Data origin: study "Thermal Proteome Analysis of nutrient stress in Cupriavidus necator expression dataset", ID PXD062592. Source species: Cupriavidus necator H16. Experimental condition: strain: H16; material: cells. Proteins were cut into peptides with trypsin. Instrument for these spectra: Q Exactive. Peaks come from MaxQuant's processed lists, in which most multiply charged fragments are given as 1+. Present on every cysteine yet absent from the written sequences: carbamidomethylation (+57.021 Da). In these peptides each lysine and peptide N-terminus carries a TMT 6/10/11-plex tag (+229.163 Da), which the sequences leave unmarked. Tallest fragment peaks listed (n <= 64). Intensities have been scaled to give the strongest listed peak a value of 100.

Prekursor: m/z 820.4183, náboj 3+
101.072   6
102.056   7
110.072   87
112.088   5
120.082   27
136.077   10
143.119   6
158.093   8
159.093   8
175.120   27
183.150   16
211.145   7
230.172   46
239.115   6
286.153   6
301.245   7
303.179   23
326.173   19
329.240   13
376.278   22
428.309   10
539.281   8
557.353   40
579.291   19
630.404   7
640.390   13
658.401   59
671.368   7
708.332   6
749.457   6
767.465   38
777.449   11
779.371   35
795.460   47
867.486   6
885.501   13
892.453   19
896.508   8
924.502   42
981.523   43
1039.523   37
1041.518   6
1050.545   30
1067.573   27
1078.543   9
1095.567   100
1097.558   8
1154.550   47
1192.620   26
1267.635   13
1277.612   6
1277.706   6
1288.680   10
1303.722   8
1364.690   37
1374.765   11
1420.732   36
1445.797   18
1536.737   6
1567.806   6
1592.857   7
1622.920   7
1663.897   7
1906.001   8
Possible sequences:
1. VVETHEGNPLDFIAEFEQR (prob. 99%)
Formula: C107[13C]4H168N27[15N]O35
Calculated monoisotopic mass: 2458.2331 Da
Error: -0.0 ppm
Bonds covered: 17 of 18
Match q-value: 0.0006
Precursor neutral mass: 2458.233 Da
Order taken from the database: F16-E17
Labelled peaks: y1 175.120, y2 303.179, y4 579.291, y5 708.332, y6 779.371, y7 892.453, y8 1039.523, y9 1154.550, y10 1267.635, y11 1364.690, b1 329.240, b2 428.309, b3 557.353, b4 658.401, b5 795.460, b6 924.502, b7 981.523, b8 1095.567, b9 1192.620, b11 1420.732, b12 1567.806, y1-NH3 158.093, y2-NH3 286.153, b4-H2O 640.390, b5-H2O 777.449, b8-NH3 1078.543, b8-H2O^2+ 539.281, b10-NH3 1288.680, a1 301.245, a4 630.404, a5 767.465, a6 896.508, a8 1067.573, internal PL-CO 183.150, internal PL 211.145, internal TH 239.115, internal PLD 326.173, Q immonium 101.072, E immonium 102.056, H immonium 110.072, R-NH3 immonium 112.088, F immonium 120.082, intact tag 230.172